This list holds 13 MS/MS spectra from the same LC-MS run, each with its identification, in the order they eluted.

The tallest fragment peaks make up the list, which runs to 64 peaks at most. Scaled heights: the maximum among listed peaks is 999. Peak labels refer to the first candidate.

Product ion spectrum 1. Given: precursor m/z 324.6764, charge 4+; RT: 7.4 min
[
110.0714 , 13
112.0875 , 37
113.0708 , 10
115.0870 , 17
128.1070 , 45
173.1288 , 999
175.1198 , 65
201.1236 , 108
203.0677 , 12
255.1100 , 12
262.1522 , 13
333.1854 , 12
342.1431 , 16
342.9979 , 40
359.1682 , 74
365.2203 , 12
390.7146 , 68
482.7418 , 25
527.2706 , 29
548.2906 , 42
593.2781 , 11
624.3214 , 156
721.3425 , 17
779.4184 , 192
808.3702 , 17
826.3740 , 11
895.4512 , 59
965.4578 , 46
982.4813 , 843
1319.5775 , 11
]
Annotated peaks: y1 +R (175.1198); y2 +S (262.1522); y3 +A (333.1854); y5 +HG (527.2706); y6 +P (624.3214); y7²⁺ +R (390.7146); y8 +D (895.4512); y9 +S (982.4813); y10²⁺ +L (548.2906); b2 +IS (201.1236); y9-NH3 (965.4578); y9-H2O²⁺ (482.7418); a2 (173.1288); int. SD (203.0677); int. SDR (359.1682); Imm-H (110.0714); Imm-R-NH3 (112.0875)
Suggested sequence: ISLSDRPHGASR
Probability: 99%
Elemental formula: C53H90N20O18; Calculated monoisotopic mass: 1294.6742 Da

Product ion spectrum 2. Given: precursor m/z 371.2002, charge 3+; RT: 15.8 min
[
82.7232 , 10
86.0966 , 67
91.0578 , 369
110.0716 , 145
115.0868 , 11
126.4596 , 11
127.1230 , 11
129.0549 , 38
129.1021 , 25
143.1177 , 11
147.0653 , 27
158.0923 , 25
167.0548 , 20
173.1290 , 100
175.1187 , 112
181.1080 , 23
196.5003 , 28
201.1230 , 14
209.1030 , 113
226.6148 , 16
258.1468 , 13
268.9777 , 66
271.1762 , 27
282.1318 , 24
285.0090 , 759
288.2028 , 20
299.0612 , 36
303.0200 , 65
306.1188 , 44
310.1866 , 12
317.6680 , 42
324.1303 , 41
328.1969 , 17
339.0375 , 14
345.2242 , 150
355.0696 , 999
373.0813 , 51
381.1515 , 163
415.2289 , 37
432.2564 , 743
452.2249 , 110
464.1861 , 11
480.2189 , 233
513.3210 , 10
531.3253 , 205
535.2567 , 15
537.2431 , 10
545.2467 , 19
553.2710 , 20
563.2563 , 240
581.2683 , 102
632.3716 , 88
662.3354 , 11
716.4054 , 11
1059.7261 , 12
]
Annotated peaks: y1 +R (175.1187); y2 +L (288.2028); y3 +G (345.2242); y4 +S (432.2564); y5 +V (531.3253); y6 +T (632.3716); b2 +HA (209.1030); b3 +D (324.1303); b4 +G (381.1515); b5 +V (480.2189); b6 +T (581.2683); y1-NH3 (158.0923); y2-NH3 (271.1762); y3-NH3 (328.1969); y4-NH3 (415.2289); b3-H2O (306.1188); b6-H2O (563.2563); b6-H2O²⁺ (282.1318); a2 (181.1080); a5 (452.2249); a6 (553.2710); int. VT-CO (173.1290); int. VT (201.1230); int. GVT (258.1468); Imm-L/I (86.0966); Imm-H (110.0716)
Suggested sequence: HADGVTVSGLR
Probability: 99%
Elemental formula: C46H78N16O16; Calculated monoisotopic mass: 1110.5782 Da

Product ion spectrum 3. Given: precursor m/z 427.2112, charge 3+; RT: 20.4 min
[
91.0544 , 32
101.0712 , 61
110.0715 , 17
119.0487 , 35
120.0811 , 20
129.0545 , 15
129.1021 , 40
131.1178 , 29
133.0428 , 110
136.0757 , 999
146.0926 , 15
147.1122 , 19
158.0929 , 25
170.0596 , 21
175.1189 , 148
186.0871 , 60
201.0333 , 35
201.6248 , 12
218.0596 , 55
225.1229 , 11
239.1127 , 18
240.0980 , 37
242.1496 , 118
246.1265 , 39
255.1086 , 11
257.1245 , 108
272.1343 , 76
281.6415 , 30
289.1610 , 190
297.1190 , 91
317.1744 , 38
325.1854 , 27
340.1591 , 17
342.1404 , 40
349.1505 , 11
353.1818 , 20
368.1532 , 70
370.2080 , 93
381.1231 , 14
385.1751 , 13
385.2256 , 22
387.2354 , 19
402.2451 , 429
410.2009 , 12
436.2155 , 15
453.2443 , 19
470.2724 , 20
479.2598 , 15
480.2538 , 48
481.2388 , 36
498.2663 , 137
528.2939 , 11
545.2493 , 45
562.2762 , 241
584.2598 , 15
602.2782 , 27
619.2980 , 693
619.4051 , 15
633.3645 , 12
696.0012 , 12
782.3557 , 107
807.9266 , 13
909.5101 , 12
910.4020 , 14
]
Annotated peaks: y1 +R (175.1189); y2 +N (289.1610); y3 +L (402.2451); y3²⁺ (201.6248); y4 +C(cam) (562.2762); y4²⁺ (281.6415); y5 +G (619.2980); y6 +Y (782.3557); b2 +IQ (242.1496); b3 +Q (370.2080); b5 +GA (498.2663); y1-NH3 (158.0929); y2-NH3 (272.1343); y4-NH3 (545.2493); b2-NH3 (225.1229); b3-NH3 (353.1818); b4-NH3 (410.2009); b5-H2O (480.2538); b5-NH3 (481.2388); a5 (470.2724); int. QG (186.0871); int. GC(cam) (218.0596); int. QQ (257.1245); int. GAYG (349.1505); int. YGC(cam) (381.1231); Imm-Q (101.0712); Imm-C(cam) (133.0428); Imm-Y (136.0757)
Suggested sequence: IQQGAYGC(cam)LNR
Probability: 99%
Elemental formula: C53H86N18O17S; Calculated monoisotopic mass: 1278.6139 Da

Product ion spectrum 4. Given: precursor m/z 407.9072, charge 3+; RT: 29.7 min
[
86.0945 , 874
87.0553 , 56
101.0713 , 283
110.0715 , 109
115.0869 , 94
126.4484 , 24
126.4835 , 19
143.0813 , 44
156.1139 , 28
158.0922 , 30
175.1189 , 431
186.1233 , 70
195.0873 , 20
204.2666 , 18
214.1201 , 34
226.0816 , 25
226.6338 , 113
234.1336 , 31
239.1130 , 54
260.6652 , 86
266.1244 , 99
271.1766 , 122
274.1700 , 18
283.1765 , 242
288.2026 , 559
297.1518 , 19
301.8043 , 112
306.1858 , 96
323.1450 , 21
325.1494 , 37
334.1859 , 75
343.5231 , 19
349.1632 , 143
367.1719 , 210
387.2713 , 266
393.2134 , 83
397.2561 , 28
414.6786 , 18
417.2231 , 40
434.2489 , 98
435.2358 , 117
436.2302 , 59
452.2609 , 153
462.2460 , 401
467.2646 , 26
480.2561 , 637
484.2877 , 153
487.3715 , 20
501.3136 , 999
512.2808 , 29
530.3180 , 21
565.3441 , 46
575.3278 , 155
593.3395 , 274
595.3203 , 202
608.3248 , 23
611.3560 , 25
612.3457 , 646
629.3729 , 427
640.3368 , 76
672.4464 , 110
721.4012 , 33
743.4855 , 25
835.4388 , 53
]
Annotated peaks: y1 +R (175.1189); y2 +I (288.2026); y3 +V (387.2713); y4 +N (501.3136); y5 +Q (629.3729); b3 +AGH (266.1244); b4 +T (367.1719); b5 +L (480.2561); b6 +I (593.3395); b7 +Q (721.4012); b8 +N (835.4388); y1-NH3 (158.0922); y2-NH3 (271.1766); y4-NH3 (484.2877); y5-NH3 (612.3457); b4-H2O (349.1632); b5-H2O (462.2460); b6-H2O (575.3278); a2 (101.0713); a5 (452.2609); a6 (565.3441); prec²⁺ (611.3560); int. NV-CO (186.1233); int. GH (195.0873); int. NV (214.1201); int. HT (239.1130); Imm-L/I (86.0945); Imm-N (87.0553); Imm-H (110.0715)
Suggested sequence: AGHTLIQNVIR
Probability: 99%
Elemental formula: C53H92N18O15; Calculated monoisotopic mass: 1220.6990 Da

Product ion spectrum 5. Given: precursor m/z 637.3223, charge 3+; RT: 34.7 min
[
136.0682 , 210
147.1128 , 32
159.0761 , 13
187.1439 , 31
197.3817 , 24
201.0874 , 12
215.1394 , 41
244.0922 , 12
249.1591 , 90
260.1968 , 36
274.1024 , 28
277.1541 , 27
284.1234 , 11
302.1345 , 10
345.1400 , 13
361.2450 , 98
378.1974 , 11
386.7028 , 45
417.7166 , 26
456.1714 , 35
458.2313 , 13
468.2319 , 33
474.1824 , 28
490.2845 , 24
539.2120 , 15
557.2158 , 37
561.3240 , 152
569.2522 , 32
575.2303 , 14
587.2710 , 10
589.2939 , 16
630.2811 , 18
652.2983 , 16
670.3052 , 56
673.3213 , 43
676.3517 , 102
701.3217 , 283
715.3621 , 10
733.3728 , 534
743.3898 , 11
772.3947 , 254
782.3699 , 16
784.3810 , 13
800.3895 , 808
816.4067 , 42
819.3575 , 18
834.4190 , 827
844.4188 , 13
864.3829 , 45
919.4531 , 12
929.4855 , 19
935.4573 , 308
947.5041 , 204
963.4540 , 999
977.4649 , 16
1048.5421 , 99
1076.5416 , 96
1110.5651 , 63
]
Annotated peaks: y1 +K (147.1128); y2 +I (260.1968); y3 +T (361.2450); y4 +E (490.2845); y5 +A (561.3240); y6 +D (676.3517); y7 +G (733.3728); y8 +T (834.4190); y8²⁺ (417.7166); y9 +I (947.5041); y10 +Y (1110.5651); b3 +ATE (302.1345); b4 +R (458.2313); b6 +DG (630.2811); b7 +A (701.3217); b8 +V (800.3895); b9 +Y (963.4540); b10 +I (1076.5416); b11²⁺ +T (589.2939); y7-H2O (715.3621); y8-H2O (816.4067); y9-H2O (929.4855); b3-H2O (284.1234); a7 (673.3213); a8 (772.3947); a9 (935.4573); a10 (1048.5421); int. TG (159.0761); int. IT-CO (187.1439); int. AE (201.0874); int. IT (215.1394); int. DGA (244.0922); int. YI-CO (249.1591); int. TGD (274.1024); int. YI (277.1541); int. TGDA (345.1400)
Suggested sequence: ATERDGAVYITGDAETIK
Probability: 99%
Elemental formula: C81H132N22O31; Calculated monoisotopic mass: 1908.9429 Da

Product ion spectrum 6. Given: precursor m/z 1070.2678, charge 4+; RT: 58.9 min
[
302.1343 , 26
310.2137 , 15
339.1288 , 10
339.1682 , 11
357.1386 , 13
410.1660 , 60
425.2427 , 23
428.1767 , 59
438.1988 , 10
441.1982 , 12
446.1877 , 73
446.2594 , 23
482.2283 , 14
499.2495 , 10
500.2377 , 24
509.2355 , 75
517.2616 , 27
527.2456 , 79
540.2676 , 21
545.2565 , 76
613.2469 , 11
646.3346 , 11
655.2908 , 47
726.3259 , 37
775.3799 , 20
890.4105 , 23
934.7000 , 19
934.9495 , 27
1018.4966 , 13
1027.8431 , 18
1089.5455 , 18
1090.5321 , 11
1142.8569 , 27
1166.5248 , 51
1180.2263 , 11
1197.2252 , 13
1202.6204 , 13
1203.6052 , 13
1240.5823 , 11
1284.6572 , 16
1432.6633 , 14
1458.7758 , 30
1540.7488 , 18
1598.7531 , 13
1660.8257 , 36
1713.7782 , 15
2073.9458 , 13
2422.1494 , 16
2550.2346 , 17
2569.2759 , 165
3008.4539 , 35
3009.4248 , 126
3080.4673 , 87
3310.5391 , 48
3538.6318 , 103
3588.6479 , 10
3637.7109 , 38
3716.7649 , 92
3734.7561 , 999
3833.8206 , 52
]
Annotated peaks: y4 (446.2594); y6 +AE (646.3346); y7 +E (775.3799); y8 +D (890.4105); y9 +K (1018.4966); y10 +A (1089.5455); y11 +L (1202.6204); y13 +KQ (1458.7758); y15 +SD (1660.8257); y23²⁺ (1284.6572); y27 (3008.4539); b5 (446.1877); b6 +V (545.2565); y23-H2O (2550.2346); y34-NH3 (3716.7649); b4-H2O (357.1386); b5-H2O (428.1767); b6-H2O (527.2456); a6 (517.2616); int. TEA (302.1343); int. PVI (310.2137); int. PVED (441.1982); int. PVIDD (540.2676); int. PVIDDD (655.2908)
Suggested sequence: GSTEAVPVIDDDAPVEDPIRPEEADSDKQLAKDEAEAIDK
Probability: 90%
Elemental formula: C180H289N47O73; Calculated monoisotopic mass: 4277.0347 Da

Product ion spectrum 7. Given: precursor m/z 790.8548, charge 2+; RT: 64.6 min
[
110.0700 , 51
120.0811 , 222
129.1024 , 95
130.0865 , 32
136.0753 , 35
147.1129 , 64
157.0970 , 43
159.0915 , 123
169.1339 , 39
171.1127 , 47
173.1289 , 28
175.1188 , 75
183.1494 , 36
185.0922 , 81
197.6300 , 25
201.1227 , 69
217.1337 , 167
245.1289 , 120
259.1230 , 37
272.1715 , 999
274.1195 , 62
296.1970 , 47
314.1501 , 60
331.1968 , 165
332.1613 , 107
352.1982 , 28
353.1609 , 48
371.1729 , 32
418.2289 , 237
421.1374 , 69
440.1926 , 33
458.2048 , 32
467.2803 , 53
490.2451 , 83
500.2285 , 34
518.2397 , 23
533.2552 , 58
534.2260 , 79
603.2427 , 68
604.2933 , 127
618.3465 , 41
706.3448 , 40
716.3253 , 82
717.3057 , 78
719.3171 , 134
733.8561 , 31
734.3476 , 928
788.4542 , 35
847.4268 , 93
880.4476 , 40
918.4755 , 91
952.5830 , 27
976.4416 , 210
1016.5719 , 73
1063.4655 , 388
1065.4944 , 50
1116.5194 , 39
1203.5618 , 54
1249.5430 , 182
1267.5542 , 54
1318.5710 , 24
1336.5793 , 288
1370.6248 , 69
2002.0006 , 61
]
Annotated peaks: y1 +K (147.1129); y3 +PS (331.1968); y4 +S (418.2289); y5 +D (533.2552); y6 +A (604.2933); y7 +D (719.3171); y9 +WA (976.4416); y10 +S (1063.4655); y11 +W (1249.5430); y12 +S (1336.5793); b2 +FP (245.1289); b3 +S (332.1613); b4 +W (518.2397); y1-H2O (129.1024); y1-NH3 (130.0865); y12-H2O (1318.5710); b3-H2O (314.1501); b4-H2O (500.2285); a2 (217.1337); a4 (490.2451); int. PSW-H2O (353.1609); int. PSW (371.1729); int. PSWS (458.2048); Imm-F (120.0811); Imm-W (159.0915)
Suggested sequence: FPSWSWADADSPSK
Probability: 99%
Elemental formula: C73H97N17O23; Calculated monoisotopic mass: 1579.6943 Da

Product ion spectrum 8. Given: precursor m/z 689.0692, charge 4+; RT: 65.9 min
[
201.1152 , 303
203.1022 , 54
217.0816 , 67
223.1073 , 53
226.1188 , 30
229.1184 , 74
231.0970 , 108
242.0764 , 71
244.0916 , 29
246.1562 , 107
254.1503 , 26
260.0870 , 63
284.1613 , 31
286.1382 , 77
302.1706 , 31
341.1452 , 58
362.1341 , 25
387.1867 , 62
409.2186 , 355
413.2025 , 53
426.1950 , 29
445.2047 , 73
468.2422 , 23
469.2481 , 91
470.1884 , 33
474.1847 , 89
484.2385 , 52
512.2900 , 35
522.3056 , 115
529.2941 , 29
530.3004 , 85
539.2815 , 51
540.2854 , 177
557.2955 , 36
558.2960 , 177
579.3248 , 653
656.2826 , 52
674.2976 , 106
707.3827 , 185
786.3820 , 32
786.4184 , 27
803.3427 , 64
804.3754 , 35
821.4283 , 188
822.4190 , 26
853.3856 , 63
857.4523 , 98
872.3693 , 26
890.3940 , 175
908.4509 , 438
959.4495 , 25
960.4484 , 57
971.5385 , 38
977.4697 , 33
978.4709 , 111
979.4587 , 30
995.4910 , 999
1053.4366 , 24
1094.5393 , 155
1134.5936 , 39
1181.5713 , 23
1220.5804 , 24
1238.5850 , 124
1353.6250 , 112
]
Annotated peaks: y2 +AR (246.1562); y3 +Y (409.2186); y4 +L (522.3056); y5 +G (579.3248); y6 +Q (707.3827); y7 +N (821.4283); y8 +S (908.4509); y9 +S (995.4910); y13 (1353.6250); b3 +TVT (302.1706); b7 (674.2976); y9-H2O (977.4697); y9-NH3 (978.4709); b3-H2O (284.1613); b4-H2O (413.2025); b5-H2O (484.2385); b7-H2O (656.2826); b9-H2O (890.3940); b10-H2O (1053.4366); int. TE-CO (203.1022); int. TD (217.0816); int. DL (229.1184); int. TE (231.0970); int. DGS-H2O (242.0764); int. AGD (244.0916); int. DGS (260.0870); int. LDG (286.1382)
Suggested sequence: TVTEAGDFSYTDLDGSVSSNQGLYAR
Probability: 99%
Elemental formula: C117H177N31O46; Calculated monoisotopic mass: 2752.2464 Da

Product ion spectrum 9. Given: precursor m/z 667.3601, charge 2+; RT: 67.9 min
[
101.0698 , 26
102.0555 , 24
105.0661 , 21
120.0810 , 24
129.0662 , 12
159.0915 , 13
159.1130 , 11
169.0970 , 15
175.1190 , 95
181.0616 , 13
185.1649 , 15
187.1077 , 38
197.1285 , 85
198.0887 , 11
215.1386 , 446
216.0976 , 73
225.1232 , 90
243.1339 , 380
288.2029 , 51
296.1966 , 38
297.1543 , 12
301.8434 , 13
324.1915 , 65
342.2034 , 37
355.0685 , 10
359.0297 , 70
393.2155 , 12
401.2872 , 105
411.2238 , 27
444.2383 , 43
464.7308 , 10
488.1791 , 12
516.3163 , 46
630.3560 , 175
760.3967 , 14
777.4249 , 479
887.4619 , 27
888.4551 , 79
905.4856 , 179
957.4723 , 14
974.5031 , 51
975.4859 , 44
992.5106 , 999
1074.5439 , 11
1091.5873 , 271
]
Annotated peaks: y1 +R (175.1190); y2 +L (288.2029); y3 +L (401.2872); y4 +D (516.3163); y5 +N (630.3560); y6 +F (777.4249); y7 +Q (905.4856); y8 +S (992.5106); y9 +V (1091.5873); b2 +EL (243.1339); b3 +V (342.2034); y6-NH3 (760.3967); y7-NH3 (888.4551); y7-H2O²⁺ (444.2383); y8-H2O (974.5031); y8-NH3 (975.4859); b2-H2O (225.1232); b3-H2O (324.1915); b4-H2O (411.2238); a1 (102.0555); a2 (215.1386); int. VS-CO (159.1130); int. VS-H2O (169.0970); int. VS (187.1077); int. SQ-H2O (198.0887); int. SQ (216.0976); Imm-Q (101.0698); Imm-F (120.0810)
Suggested sequence: ELVSQFNDLLR
Probability: 99%
Elemental formula: C59H96N16O19; Calculated monoisotopic mass: 1332.7038 Da

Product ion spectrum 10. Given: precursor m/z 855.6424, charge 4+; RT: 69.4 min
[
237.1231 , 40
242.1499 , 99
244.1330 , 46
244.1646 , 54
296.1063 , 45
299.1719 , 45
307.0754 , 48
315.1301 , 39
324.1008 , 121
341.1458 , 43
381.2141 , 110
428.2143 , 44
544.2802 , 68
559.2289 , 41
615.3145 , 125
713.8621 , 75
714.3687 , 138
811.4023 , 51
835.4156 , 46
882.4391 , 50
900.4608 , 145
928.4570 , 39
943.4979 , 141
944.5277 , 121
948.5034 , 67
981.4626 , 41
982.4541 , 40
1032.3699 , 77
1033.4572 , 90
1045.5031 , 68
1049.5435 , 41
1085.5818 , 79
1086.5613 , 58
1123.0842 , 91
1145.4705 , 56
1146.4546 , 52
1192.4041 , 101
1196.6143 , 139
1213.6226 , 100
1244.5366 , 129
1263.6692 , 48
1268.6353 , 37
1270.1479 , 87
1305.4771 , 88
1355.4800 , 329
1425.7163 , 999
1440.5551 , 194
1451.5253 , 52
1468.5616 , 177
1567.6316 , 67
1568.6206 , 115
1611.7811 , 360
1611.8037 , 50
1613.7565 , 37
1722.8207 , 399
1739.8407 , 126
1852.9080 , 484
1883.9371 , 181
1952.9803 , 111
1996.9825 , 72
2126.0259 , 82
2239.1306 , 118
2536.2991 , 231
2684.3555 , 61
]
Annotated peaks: y3 +YAK (381.2141); y4 +Y (544.2802); y5 +A (615.3145); y7 +WV (900.4608); y9 +GK (1085.5818); y12 +PDQ (1425.7163); y14 +GE (1611.7811); y15 +Q (1739.8407); y16 +L (1852.9080); b2 +YC(cam) (324.1008); b11 (1355.4800); b12 +L (1468.5616); b13 +V (1567.6316); y10-NH3 (1196.6143); y15-NH3 (1722.8207); b12-NH3 (1451.5253); a2 (296.1063); int. LQ (242.1499); int. LQG (299.1719); int. QGE (315.1301); int. PDQ (341.1458); int. LQGE (428.2143)
Suggested sequence: YC(cam)GNSYHGWDDLVLQGEPDQGKWVAYYAK
Probability: 99%
Elemental formula: C156H215N39O47S; Calculated monoisotopic mass: 3418.5353 Da

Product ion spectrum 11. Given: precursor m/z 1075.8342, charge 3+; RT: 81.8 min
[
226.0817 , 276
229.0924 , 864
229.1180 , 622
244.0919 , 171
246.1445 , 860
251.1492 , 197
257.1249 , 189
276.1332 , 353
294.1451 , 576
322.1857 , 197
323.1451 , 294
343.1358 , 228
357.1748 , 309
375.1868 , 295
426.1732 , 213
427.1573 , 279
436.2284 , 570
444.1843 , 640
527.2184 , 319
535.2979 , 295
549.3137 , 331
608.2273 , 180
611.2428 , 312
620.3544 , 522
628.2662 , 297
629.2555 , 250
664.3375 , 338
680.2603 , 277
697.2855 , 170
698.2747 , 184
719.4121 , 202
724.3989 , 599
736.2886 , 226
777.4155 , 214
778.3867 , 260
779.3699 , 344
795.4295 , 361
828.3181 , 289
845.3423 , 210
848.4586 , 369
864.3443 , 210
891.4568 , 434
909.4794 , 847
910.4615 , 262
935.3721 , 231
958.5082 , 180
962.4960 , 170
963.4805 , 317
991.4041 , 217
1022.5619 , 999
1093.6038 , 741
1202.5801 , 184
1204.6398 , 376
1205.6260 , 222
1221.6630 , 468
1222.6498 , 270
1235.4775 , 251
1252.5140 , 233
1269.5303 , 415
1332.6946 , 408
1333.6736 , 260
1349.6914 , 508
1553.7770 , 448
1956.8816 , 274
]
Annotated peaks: y2 +NI (246.1445); y3 +E (375.1868); y6 +HIV (724.3989); y7 +A (795.4295); y8 +N (909.4794); y9 +L (1022.5619); y10 +A (1093.6038); y11 +Q (1221.6630); y14²⁺ +GFQ (777.4155); b2 +NN (229.0924); b3 +N (343.1358); b4 +T (444.1843); b11 (1269.5303); y2-NH3 (229.1180); y3-H2O (357.1748); y8-H2O (891.4568); y11-NH3 (1204.6398); y12-NH3 (1332.6946); b4-H2O (426.1732); b4-NH3 (427.1573); b5-H2O (527.2184); b6-H2O (628.2662); b6-NH3 (629.2555); b9-NH3 (991.4041); b11-NH3 (1252.5140); int. EN-H2O (226.0817); int. EN (244.0919); int. HI (251.1492); int. QQ (257.1249); int. FQ (276.1332); int. AHI (322.1857); int. NAH (323.1451); int. LNAH (436.2284)
Suggested sequence: NNNTTTSFQNFGGSDSGFQQALNAHIVENI
Probability: 90%
Elemental formula: C137H205N41O50; Calculated monoisotopic mass: 3224.4759 Da

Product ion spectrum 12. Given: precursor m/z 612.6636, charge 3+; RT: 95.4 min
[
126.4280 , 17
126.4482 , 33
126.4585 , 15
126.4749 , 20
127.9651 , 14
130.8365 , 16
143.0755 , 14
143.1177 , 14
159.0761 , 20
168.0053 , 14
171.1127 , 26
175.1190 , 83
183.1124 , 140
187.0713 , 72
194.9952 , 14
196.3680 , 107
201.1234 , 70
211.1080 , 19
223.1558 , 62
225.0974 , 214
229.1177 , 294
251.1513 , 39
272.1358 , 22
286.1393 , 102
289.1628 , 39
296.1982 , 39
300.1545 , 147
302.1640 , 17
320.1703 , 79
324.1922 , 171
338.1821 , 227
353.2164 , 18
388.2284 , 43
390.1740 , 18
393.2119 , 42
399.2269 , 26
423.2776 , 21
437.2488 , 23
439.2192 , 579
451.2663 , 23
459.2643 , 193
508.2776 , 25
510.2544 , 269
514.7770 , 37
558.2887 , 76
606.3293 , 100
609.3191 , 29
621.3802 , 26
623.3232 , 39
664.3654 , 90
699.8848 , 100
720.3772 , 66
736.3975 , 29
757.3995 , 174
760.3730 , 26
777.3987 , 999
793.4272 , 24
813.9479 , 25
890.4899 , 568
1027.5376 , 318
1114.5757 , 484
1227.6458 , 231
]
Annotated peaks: y1 +R (175.1190); y2 +N (289.1628); y3 +V (388.2284); y4 +A (459.2643); y5 +F (606.3293); y6 +N (720.3772); y7 +G (777.3987); y8 +I (890.4899); y9 +H (1027.5376); y10 +S (1114.5757); y11 +I (1227.6458); b2 +(pyro)-QV (211.1080); b3 +I (324.1922); b4 +D (439.2192); b5 +A (510.2544); b6 +V (609.3191); y2-NH3 (272.1358); y7-NH3 (760.3730); a2 (183.1124); a3 (296.1982); int. AV-CO (143.1177); int. DA-CO (159.0761); int. AV (171.1127); int. DA (187.0713); int. IS (201.1234); int. HI-CO (223.1558); int. SH (225.0974); int. ID (229.1177); int. HI (251.1513); int. DAV (286.1393); int. IDA (300.1545); int. ISH-H2O (320.1703); int. ISH (338.1821); int. GNFA (390.1740); int. VISH (437.2488); int. ISHI (451.2663)
Suggested sequence: (pyro)-QVIDAVISHIGNFAVNR
Probability: 99%
Elemental formula: C82H130N24O24; Calculated monoisotopic mass: 1834.9690 Da

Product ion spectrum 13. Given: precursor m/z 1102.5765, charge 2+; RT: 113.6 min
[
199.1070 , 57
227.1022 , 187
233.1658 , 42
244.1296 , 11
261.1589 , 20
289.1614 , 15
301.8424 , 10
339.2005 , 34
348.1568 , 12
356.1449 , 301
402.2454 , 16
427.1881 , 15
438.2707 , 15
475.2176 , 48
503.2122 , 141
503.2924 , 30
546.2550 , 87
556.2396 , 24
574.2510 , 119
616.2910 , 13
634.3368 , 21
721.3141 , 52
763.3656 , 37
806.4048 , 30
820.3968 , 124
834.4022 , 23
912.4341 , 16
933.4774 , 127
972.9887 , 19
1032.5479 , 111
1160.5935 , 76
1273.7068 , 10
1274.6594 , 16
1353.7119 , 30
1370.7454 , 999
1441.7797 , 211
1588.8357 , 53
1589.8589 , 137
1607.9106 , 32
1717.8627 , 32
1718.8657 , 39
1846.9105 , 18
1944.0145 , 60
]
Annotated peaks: y2 +NR (289.1614); y3 +L (402.2454); y4 +T (503.2924); y5 +M (634.3368); y7 +GE (820.3968); y8 +L (933.4774); y9 +V (1032.5479); y10 +Q (1160.5935); y11 +L (1273.7068); y12 +P (1370.7454); y14 +FA (1588.8357); y15 +E (1717.8627); y16 +E (1846.9105); y17 +P (1944.0145); b2 +FL (261.1589); b5 +PEE (616.2910); b6 +F (763.3656); b7 +A (834.4022); b13 (1441.7797); y12-NH3 (1353.7119); a2 (233.1658); a7 (806.4048); int. PE-CO (199.1070); int. PE (227.1022); int. PLQ (339.2005); int. EFA (348.1568); int. PEE (356.1449); int. PLQV (438.2707); int. EMTL (475.2176); int. PEEF (503.2122); int. PEEFA (574.2510); y15 isotope (1718.8657)
Suggested sequence: FLPEEFAPLQVLGEMTLNR
Probability: 99%
Elemental formula: C101H158N24O29S; Calculated monoisotopic mass: 2203.1347 Da

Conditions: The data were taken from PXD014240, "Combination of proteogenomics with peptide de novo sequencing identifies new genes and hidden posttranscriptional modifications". The sample was taken from Sordaria macrospora. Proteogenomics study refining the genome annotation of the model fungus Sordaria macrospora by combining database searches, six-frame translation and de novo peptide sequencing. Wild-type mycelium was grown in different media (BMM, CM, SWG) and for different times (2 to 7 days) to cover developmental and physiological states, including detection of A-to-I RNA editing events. Experimental condition: strain: R19027 (wild type); genotype: wild type; genome: PRJNA391581; material: mycelium; time: 7 days; medium: BMM liquid medium; method: trypsin digestion, pH 8. Proteins were digested with trypsin.